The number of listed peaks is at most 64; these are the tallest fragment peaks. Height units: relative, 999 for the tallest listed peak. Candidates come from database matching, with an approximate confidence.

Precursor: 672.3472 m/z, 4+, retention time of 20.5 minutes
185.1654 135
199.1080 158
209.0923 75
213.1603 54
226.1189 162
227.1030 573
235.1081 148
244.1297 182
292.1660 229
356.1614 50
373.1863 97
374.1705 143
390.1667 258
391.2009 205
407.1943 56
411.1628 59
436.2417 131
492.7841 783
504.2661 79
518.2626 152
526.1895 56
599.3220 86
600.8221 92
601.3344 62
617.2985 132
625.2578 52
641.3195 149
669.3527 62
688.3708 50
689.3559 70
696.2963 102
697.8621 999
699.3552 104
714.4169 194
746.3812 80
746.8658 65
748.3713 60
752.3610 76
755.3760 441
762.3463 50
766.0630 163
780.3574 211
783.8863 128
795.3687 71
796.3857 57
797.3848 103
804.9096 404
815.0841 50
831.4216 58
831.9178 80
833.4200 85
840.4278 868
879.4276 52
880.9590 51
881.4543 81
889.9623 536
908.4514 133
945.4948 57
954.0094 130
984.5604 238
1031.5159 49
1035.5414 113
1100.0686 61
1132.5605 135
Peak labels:
226.1189 b(2)-H2O
227.1030 b(2)-NH3
244.1297 b(2)
292.1660 int YK
373.1863 b(3)-H2O
374.1705 b(3)-NH3
390.1667 int PEY
391.2009 b(3)
411.1628 int DGHT
492.7841 y(8)^2
504.2661 b(8)^2
518.2626 int PEYK
600.8221 y(10)^2
617.2985 b(5)
669.3527 y(11)^2
688.3708 int PEYKVA
697.8621 y(12)^2
714.4169 y(6)
746.8658 y(13)-NH3^2
752.3610 a(6)
755.3760 y(13)^2
762.3463 b(6)-H2O
766.0630 y(20)^3
780.3574 b(6)
804.9096 y(14)^2
815.0841 y(21)^3
831.4216 y(15)-H2O^2
831.9178 y(15)-NH3^2
840.4278 y(15)^2
880.9590 y(16)-H2O^2
881.4543 y(16)-NH3^2
889.9623 y(16)^2
908.4514 b(7)
945.4948 y(17)-NH3^2
954.0094 y(17)^2
984.5604 y(8)
1035.5414 y(18)^2
1100.0686 y(19)^2
ID: KDFPEYKVAVDGHTDNRPIRSEL (prob. 0.99)
Molecular formula: C118H184N34O38 | Cleavages seen: 14 of 22 | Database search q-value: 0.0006 | Organism: Nitrospira moscoviensis | Precursor neutral mass: 2685.360 Da

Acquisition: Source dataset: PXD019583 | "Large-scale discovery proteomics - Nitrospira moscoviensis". This sample is of Nitrospira moscoviensis origin. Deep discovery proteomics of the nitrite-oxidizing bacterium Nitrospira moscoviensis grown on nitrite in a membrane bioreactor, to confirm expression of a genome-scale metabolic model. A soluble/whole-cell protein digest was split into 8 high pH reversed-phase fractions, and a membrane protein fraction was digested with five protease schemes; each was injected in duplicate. Sample details: strain: M-1; genome: NZ_CP011801.1; material: cells; medium: NOB mineral salts medium with nitrite; setting: membrane bioreactor, steady state; extract: membrane protein fraction (DDM solubilised). The protein sample was treated with chymotrypsin for digestion. Acquisition was done on Q Exactive.